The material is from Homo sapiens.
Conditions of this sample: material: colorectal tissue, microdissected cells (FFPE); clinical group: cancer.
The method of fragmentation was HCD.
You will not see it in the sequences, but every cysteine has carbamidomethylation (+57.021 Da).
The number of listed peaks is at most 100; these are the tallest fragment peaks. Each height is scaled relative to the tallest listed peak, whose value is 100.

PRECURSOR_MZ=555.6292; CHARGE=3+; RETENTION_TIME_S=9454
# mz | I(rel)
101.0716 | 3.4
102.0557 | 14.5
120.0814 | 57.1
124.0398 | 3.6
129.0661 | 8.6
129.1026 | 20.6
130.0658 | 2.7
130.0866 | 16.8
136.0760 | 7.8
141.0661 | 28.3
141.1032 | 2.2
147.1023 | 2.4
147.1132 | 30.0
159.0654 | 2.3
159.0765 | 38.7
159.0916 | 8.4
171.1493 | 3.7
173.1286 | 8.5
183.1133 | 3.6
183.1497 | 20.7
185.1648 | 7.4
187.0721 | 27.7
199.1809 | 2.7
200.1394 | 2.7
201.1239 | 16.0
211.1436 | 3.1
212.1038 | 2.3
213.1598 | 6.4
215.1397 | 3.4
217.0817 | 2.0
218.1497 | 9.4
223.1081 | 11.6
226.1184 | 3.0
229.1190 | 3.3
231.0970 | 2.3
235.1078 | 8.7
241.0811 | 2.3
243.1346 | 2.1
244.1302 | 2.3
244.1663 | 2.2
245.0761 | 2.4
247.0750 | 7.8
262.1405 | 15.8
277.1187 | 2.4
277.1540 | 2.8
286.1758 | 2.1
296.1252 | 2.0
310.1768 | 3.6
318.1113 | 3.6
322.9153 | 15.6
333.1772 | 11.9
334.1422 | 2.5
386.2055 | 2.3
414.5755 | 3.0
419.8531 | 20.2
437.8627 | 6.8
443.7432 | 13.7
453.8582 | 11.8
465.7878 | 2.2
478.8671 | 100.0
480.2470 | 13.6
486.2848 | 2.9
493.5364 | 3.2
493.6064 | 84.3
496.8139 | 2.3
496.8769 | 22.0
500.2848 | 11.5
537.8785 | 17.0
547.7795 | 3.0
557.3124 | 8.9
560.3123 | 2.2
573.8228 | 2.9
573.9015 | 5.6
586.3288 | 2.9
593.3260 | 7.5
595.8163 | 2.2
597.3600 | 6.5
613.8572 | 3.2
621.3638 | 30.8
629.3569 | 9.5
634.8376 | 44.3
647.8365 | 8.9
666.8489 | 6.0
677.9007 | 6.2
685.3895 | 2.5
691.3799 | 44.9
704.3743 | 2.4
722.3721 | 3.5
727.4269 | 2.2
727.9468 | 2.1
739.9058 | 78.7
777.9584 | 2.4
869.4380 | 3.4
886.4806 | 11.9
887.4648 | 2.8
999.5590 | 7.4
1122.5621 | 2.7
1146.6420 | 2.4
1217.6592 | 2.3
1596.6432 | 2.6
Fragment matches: y(1) +K at 147.1132 | y(2) +D at 262.1405 | y(3) +A at 333.1772 | y(4) +F at 480.2470 | y(5) +L at 593.3260 | y(6) +E at 722.3721 | y(7) +F at 869.4380 | y(11)^2 at 634.8376 | y(12)^2 +L at 691.3799 | y(13)^2 +P at 739.9058 | y(13)^3 at 493.6064 | b(2) +GE at 187.0721 | b(12)^2 at 666.8489 | y(1)-18 at 129.1026 | y(1)-17 at 130.0866 | y(2)-18 at 244.1302 | a(2) at 159.0765 | FAD internal at 334.1422 | E immonium at 102.0557 | F immonium at 120.0814
Ranked matches: {"GEPLGRVSFELFADK": "99%"}
Modifications: none; Elemental formula: C76H117N19O23; Share of listed intensity explained: 47%; Cleavages seen: 10 of 14; From protein: Peptidyl-prolyl cis-trans isomerase A (PPIA, P62937); Species: Homo sapiens; Precursor neutral mass: 1663.866 Da; Stretches of unproven order: G1-E2, G5-S8